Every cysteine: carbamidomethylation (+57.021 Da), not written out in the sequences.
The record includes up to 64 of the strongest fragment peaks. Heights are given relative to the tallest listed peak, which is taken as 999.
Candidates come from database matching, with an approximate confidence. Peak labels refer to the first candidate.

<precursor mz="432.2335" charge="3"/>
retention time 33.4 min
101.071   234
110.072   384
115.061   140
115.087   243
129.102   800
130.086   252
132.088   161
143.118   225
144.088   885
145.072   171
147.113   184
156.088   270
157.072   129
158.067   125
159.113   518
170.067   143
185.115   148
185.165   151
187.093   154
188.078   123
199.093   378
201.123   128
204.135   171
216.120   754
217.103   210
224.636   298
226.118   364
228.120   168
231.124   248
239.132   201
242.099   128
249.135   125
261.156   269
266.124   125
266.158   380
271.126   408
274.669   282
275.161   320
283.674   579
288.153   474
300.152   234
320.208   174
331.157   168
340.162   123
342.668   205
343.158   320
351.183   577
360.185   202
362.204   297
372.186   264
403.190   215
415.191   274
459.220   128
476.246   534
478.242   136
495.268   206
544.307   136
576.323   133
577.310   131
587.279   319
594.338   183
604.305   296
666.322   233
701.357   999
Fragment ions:
  701.357 y7
  129.102 y1-H2O
  351.183 y7^2
  476.246 y5
  110.072 imm H
  266.158 b2
  587.279 y6-NH3
  362.204 y4
  604.305 y6
  261.156 y3
  130.086 y1-NH3
  101.071 imm Q
  495.268 b4
  342.668 y7-NH3^2
  239.132 b4-H2O^2
  147.113 y1
  594.338 b5
  204.135 y2
  478.242 b4-NH3
  576.323 b5-H2O
  577.310 b5-NH3
  459.220 y5-NH3
  249.135 b2-NH3
  340.162 internal PQN
Peptide matches:
#1 KHQTVPQNTGGK (high, 99%)
Modifications: none
Formula: C54H91N19O18
Precursor mass error: -0.2 ppm
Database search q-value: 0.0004
Protein match: Serotransferrin (TF, P02787)
Position in protein: 553-564
Organism: Homo sapiens
Specificity: one end was not made by the enzyme
Residues the ladder does not order: K1-H2, Q3-T4

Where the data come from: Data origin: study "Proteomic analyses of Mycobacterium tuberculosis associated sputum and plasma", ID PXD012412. Species in the dataset: Mycobacterium tuberculosis and Homo sapiens. Sample conditions: extract: FASP tryptic digest. Digestion protease: trypsin. Acquisition details: instrument Q Exactive, fragmentation HCD.